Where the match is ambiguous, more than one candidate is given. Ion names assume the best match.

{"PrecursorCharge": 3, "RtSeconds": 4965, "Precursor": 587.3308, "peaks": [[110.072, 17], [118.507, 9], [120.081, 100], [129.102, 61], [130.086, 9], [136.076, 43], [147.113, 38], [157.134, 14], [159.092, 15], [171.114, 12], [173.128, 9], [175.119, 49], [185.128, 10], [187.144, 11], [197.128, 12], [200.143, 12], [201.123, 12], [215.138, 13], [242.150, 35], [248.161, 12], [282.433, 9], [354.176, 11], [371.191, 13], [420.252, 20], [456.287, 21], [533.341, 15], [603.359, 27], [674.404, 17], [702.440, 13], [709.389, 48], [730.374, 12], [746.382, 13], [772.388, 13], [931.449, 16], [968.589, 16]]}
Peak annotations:
120.081: imm F
157.134: internal AL-CO
173.128: internal TV-CO
175.119: y1
185.128: internal AL
201.123: internal TV
242.150: b2
371.191: b3
456.287: y4
603.359: y5
702.440: y6
709.389: b6
Shortlist:
#1 IQEIQPTFTVFPALR: 0.99
Formula: C83H130N20O22
Calculated mass: 1758.9669 Da
Precursor mass error: +2.1 ppm
Bonds covered: 7 of 14
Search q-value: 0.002
Protein's organism: Apis mellifera
Order not fixed by the main ion series: I1-Q2, I4-P6, T7-T9, P12-L14

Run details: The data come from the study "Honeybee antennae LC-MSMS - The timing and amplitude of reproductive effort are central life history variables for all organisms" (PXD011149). The analysed material came from Apis mellifera. Digestion of the proteins employed trypsin. What were the spectra measured on? Q Exactive.